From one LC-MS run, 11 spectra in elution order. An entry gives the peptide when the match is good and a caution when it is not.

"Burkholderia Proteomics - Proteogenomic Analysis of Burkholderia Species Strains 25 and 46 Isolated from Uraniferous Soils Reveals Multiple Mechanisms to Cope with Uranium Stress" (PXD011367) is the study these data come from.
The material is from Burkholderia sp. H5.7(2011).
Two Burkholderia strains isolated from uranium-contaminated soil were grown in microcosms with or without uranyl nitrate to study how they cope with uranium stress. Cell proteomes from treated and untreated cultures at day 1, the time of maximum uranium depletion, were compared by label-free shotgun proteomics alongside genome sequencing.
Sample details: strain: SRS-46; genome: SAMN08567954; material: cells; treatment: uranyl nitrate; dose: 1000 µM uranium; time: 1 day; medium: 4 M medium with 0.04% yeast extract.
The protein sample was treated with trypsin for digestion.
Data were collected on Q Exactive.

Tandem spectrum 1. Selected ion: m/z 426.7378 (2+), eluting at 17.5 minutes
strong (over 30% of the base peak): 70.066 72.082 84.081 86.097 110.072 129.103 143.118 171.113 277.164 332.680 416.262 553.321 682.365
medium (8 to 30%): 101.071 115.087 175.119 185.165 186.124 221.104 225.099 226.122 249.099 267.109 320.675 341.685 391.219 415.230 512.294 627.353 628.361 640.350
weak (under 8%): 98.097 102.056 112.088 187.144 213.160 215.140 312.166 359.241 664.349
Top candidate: AVEHGLAR
How sure: very likely, 95%
Also possible: none
Measured neutral mass: 851.461 Da
Residues the ladder does not order: L6-A7
Matched peaks: a2 at 143.118 | L/I immonium at 86.097 | y4 at 416.262 | y5^2 at 277.164 | V immonium at 72.082 | y5 at 553.321 | y6 at 682.365 | H immonium at 110.072 | y6-H2O^2 at 332.680 | b2 at 171.113 | y1 at 175.119 | y6^2 at 341.685 | y7^2 at 391.219 | int EH-H2O at 249.099 | int EH at 267.109 | E immonium at 102.056 | y6-H2O at 664.349 | y3 at 359.241 | R-NH3 immonium at 112.088

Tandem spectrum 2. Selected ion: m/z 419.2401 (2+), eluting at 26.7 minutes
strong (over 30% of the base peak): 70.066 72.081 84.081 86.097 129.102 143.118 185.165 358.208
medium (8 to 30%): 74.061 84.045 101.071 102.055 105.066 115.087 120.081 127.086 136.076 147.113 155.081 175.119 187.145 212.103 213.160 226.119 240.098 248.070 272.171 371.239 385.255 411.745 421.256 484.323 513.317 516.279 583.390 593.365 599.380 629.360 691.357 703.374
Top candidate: none found
Measured neutral mass: 836.466 Da

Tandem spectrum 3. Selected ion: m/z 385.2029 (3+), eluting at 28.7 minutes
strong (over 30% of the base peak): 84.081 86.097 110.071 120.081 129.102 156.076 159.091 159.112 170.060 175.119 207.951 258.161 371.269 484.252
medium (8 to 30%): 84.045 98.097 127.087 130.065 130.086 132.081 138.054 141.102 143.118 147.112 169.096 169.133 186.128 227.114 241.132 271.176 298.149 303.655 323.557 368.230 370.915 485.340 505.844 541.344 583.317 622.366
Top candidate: not identified
Measured neutral mass: 1152.587 Da

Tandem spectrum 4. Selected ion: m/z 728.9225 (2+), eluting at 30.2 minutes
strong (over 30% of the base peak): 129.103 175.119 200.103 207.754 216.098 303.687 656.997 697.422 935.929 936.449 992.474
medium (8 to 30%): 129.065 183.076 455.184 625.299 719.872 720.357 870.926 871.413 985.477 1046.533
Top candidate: unidentified
Measured neutral mass: 1455.830 Da

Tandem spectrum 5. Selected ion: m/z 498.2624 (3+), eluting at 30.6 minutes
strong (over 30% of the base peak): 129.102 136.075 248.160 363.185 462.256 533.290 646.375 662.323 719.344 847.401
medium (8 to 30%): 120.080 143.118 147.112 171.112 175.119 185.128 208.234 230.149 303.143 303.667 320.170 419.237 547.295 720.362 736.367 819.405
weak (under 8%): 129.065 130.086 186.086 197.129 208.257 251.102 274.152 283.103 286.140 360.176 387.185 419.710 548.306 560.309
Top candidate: unidentified
Measured neutral mass: 1491.765 Da

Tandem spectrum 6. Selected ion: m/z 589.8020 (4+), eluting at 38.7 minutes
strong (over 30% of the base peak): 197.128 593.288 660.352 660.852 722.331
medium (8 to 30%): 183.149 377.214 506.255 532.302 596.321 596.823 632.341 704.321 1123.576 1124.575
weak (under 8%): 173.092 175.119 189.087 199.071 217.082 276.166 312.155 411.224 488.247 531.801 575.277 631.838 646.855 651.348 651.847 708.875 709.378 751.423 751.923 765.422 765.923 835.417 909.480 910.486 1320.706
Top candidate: unassigned
Measured neutral mass: 2355.179 Da

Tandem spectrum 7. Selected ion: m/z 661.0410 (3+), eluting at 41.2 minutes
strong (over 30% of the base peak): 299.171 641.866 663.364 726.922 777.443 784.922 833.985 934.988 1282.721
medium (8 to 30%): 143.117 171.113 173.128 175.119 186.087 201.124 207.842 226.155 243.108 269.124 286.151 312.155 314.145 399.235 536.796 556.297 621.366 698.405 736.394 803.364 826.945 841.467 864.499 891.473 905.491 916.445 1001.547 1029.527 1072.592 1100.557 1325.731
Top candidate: no confident match
Measured neutral mass: 1980.101 Da
Several fragments fit a peptide of similar m/z: GAGGALTGLPIAHKDVFVTR (3+, m/z 660.70): y1 at 175.119 | b3 at 186.087 | b4 at 243.108 | b5 at 314.145 | y6 at 736.394 | y7 at 864.499 | y8 at 1001.547 | y9 at 1072.592 | y11 at 1282.721

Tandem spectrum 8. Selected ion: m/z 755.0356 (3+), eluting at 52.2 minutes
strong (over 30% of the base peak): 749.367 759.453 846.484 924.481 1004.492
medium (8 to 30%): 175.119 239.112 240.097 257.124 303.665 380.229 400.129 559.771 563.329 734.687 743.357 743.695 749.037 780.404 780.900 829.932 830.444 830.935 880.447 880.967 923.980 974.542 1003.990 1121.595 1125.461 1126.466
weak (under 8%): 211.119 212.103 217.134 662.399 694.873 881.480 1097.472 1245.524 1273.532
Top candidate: no peptide assigned
Measured neutral mass: 2262.085 Da

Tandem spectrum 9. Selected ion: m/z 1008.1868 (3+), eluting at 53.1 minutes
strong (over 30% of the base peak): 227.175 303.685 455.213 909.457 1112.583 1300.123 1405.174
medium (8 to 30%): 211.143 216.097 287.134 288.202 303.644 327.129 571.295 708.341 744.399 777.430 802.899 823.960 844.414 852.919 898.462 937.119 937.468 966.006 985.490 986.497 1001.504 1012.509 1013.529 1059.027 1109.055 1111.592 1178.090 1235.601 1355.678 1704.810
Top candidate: no confident match
Measured neutral mass: 3021.539 Da

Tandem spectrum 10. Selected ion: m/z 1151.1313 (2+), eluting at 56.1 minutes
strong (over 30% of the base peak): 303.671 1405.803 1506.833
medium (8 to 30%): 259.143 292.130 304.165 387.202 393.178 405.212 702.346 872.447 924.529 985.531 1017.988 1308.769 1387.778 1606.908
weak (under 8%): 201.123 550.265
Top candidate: none found
Measured neutral mass: 2300.248 Da

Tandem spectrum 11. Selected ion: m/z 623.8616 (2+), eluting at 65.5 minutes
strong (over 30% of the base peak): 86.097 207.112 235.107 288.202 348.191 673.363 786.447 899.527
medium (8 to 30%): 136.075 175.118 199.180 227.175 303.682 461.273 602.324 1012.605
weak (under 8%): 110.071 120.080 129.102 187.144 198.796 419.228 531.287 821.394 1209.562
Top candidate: unknown
Measured neutral mass: 1245.709 Da